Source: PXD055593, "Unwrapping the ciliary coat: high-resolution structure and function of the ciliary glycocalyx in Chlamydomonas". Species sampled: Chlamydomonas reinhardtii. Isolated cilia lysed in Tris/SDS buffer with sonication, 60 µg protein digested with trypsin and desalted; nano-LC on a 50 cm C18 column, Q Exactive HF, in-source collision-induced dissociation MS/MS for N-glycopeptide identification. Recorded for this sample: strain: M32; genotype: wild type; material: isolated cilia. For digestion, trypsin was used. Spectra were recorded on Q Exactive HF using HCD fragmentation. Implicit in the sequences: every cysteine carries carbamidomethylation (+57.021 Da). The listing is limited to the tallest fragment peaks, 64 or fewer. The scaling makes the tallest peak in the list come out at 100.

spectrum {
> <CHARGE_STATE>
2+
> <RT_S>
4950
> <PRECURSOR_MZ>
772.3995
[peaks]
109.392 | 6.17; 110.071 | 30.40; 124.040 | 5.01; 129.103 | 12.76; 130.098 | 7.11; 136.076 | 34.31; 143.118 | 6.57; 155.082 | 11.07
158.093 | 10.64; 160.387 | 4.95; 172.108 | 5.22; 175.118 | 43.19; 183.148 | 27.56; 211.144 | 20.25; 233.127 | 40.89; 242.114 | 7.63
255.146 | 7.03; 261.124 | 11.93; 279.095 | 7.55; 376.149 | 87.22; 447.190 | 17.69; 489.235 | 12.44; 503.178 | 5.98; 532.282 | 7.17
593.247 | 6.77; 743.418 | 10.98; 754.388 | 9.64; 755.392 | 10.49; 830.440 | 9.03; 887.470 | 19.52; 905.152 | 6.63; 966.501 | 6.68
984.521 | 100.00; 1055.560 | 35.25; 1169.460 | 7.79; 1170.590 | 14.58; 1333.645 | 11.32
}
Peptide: LPYDAPGSAGAAQGLR, 0.99
Modifications: none
Formula: C67H106N20O22
Calculated monoisotopic mass: 1542.7791 Da
Mass error: +3.5 ppm
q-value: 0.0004
Source protein: Uncharacterized protein (CHLRE_01g022750v5, A0A2K3E663)
Species: Chlamydomonas reinhardtii
Precursor neutral mass: 1542.784 Da
Order not shown by the fragments: L1-P2, A9-L15
Fragment ions:
imm(Y)	136.076
int. PG	155.082
y1-NH3	158.093
y1	175.118
a2	183.148
b2	211.144
int. PY-CO	233.127
int. PGS	242.114
int. PY	261.124
int. YD	279.095
int. PYD	376.149
int. PYDA	447.190
b4	489.235
y8	743.418
y9	830.440
y10	887.470
y11-H2O	966.501
y11	984.521
y12	1055.560
y13	1170.590
y14	1333.645